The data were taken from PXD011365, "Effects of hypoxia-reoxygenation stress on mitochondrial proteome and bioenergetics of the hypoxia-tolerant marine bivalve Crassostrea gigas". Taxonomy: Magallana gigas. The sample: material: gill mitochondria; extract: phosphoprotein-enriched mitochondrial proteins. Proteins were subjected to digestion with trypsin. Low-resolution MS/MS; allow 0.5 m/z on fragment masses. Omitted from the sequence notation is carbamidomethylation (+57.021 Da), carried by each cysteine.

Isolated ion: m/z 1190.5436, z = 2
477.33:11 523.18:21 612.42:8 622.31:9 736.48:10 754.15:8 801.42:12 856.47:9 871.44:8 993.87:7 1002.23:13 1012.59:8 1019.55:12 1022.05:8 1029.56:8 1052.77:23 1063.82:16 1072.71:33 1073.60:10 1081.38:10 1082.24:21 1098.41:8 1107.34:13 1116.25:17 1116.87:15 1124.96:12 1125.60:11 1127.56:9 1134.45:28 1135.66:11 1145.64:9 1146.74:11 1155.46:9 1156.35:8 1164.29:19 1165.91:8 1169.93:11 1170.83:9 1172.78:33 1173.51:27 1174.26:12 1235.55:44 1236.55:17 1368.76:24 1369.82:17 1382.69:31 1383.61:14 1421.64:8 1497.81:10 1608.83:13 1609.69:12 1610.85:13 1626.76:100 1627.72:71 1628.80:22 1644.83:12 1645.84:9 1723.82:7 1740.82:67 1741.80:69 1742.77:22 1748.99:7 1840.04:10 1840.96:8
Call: EFTYVNPFFTDFAHTENTSL
P(correct): 99%
Formula: C111H150N24O35
Monoisotopic mass: 2379.0695 Da
Precursor error: +1.3 ppm
Explained intensity: 54%
Bonds covered: 9 of 19
Organism: Magallana gigas
Precursor neutral mass: 2379.073 Da
Peak identities: y14+ (1626.76) | y14+ isotope (1627.72) | y15+ isotope (1741.80) | y15+ (1740.82) | y11+ (1235.55) | b18-H2O++ (1072.71) | y12+ (1382.69) | y10+ (1134.45) | y18++ (1052.77) | b4-H2O+ (523.18) | y11+ isotope (1236.55) | y12+ isotope (1383.61) | y17++ (1002.23) | y14-H2O+ (1608.83) | y9+ (1019.55) | y7+ (801.42) | b6-H2O+ (736.48) | b9+ (1145.64) | b5-H2O+ (622.31) | b9-H2O+ (1127.56) | a5+ (612.42) | y15-NH3+ (1723.82)